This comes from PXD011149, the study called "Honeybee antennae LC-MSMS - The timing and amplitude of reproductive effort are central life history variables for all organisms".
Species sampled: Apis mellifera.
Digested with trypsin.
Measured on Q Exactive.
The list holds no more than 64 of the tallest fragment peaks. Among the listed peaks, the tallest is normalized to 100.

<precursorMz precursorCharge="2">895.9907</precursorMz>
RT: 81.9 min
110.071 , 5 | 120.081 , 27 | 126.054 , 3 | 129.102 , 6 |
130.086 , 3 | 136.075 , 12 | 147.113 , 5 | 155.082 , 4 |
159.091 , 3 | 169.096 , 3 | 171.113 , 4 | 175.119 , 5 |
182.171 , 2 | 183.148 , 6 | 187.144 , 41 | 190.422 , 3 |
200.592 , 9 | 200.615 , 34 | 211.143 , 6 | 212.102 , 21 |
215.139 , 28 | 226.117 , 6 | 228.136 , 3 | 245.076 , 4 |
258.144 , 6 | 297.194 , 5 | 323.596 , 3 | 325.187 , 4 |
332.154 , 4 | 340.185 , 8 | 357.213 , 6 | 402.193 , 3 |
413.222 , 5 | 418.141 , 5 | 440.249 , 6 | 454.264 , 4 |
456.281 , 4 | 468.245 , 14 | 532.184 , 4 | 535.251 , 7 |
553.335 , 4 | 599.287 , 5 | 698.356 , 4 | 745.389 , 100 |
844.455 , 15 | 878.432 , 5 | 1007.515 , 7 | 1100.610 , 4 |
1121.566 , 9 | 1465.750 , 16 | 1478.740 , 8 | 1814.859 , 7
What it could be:
- TIVSGLVNYVPLEQMK	90%
Elemental formula: C81H135N19O24S; Monoisotopic mass: 1789.9648 Da; Explained intensity: 58%; Bond coverage: 7 of 15; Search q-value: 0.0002; Observed mass: 1789.967 Da; Order not shown by the fragments: T1-I2, V3-V7, P11-L12, E13-M15
Peak identities:
m/z 129.102: y1-H2O
m/z 130.086: y1-NH3
m/z 136.075: imm. Y
m/z 147.113: y1
m/z 171.113: internal GL
m/z 183.148: internal PL-CO
m/z 187.144: a2
m/z 211.143: internal PL
m/z 215.139: b2
m/z 258.144: internal SGL
m/z 340.185: internal PLE
m/z 357.213: internal IVSG
m/z 440.249: b5-H2O
m/z 468.245: internal PLEQ
m/z 535.251: y4
m/z 553.335: b6-H2O
m/z 599.287: internal PLEQM
m/z 745.389: y6
m/z 844.455: y7
m/z 1007.515: y8
m/z 1121.566: y9